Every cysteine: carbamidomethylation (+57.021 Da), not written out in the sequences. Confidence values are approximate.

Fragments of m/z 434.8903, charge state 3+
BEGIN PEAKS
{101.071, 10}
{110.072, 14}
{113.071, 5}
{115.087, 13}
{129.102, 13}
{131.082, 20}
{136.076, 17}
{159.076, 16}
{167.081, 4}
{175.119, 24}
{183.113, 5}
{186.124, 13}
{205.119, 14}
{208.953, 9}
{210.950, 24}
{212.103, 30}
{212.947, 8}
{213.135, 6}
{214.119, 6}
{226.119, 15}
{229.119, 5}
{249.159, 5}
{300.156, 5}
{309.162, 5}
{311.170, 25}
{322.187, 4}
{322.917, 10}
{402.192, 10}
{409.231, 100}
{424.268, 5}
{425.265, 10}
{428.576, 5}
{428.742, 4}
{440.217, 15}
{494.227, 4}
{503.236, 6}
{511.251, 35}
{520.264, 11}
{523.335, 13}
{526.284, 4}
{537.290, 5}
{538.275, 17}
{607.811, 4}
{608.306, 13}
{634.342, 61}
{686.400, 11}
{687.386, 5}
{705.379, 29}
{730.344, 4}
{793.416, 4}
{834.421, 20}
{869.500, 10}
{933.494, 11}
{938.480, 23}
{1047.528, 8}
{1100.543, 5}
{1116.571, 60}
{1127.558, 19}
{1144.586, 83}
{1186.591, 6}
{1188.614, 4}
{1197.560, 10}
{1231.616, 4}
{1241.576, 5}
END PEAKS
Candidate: ASPNVEAPQPHR 99%
PTMs: none
Formula: C55H87N19O18
Theoretical neutral mass: 1301.6476 Da
Precursor mass error: +1.1 ppm
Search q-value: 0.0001
Protein match: Lipopolysaccharide-responsive and beige-like anchor protein (LRBA, P50851)
Residues: 1260-1271
Observed mass: 1301.649 Da
Residues the ladder does not order: P10-H11
Explained peaks:
immonium Q: 101.071
immonium H: 110.072
a2: 131.082
b2: 159.076
y1: 175.119
int. NV-28: 186.124
y3(2+): 205.119
int. PN: 212.103
int. NV: 214.119
int. PQ: 226.119
int. VE: 229.119
int. VEA: 300.156
y5-17(2+): 309.162
int. PNV: 311.170
y3: 409.231
int. PNVE: 440.217
int. PNVEA: 511.251
y4-17: 520.264
y4: 537.290
int. PNVEAP: 608.306
y5: 634.342
y6: 705.379
y7: 834.421
y8: 933.494
y9: 1047.528
y10-17: 1127.558
y10: 1144.586
y11: 1231.616

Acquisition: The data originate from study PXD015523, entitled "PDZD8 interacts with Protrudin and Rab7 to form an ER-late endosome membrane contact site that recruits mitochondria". Origin (species): Homo sapiens. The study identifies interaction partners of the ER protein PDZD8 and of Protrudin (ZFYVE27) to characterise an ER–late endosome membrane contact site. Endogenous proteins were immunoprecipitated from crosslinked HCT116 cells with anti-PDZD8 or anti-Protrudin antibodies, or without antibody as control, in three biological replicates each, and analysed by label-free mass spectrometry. Sample conditions: strain: HCT116; material: cells; treatment: DSP crosslinking; extract: immunoprecipitation, on-bead tryptic digest. Proteins were proteolysed with trypsin. These spectra were measured on Q Exactive Plus. Fragment peaks have been charge-reduced to 1+ wherever their charge could be determined.